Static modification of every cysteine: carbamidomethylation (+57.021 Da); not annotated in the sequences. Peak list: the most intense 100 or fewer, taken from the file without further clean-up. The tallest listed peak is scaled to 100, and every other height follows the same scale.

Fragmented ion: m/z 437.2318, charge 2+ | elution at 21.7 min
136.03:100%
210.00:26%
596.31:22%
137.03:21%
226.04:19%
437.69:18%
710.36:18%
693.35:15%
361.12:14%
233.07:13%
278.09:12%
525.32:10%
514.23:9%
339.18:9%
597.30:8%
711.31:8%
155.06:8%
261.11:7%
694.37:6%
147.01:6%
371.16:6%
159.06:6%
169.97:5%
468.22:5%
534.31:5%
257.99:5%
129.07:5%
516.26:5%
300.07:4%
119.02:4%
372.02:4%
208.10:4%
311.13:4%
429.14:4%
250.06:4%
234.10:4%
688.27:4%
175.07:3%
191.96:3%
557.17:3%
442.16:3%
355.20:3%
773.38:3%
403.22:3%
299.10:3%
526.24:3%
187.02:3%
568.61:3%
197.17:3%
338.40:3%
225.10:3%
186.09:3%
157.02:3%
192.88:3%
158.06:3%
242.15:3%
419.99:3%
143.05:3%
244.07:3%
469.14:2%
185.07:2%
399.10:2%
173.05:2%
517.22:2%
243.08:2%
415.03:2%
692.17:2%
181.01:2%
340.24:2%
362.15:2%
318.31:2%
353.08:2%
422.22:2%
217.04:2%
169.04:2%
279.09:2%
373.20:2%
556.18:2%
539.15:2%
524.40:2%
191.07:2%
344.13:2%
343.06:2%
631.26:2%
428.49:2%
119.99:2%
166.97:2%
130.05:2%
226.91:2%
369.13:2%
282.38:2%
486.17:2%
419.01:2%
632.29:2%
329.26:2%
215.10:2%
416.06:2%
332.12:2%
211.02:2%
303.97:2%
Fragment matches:
  155.06 y1 +K[Label:13C(6)15N(2)]
  226.04 y2 +A
  339.18 y3 +L
  468.22 y4 +E
  525.32 y5 +G
  596.31 y6 +A
  710.36 y7 +N
  278.09 b2 +YN
  208.10 y2-H2O
  693.35 y7-NH3
  261.11 b2-NH3
  332.12 b3-NH3
  631.26 b6-NH3
  250.06 a2
  526.24 y5 isotope
  597.30 y6 isotope
  694.37 y7-NH3 isotope
  711.31 y7 isotope
Top hit: YNAGELAK[Label:13C(6)15N(2)] (confidence 0.99)
Modified residues: a heavy SILAC label on K8
Elemental formula: C32[13C]6H60N8[15N]2O13
Monoisotopic mass: 872.4483 Da
Backbone bonds with an ion: 7 of 7
Neutral mass: 872.449 Da
Stretches of unproven order: none

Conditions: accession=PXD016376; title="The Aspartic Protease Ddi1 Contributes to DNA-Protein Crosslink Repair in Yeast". Sample organism: Saccharomyces cerevisiae. The sample: material: chromatin fraction. The peptides result from digestion with trypsin. Acquisition details: instrument Orbitrap Fusion, fragmentation HCD. The fragment scans are low resolution (about ±0.5 m/z).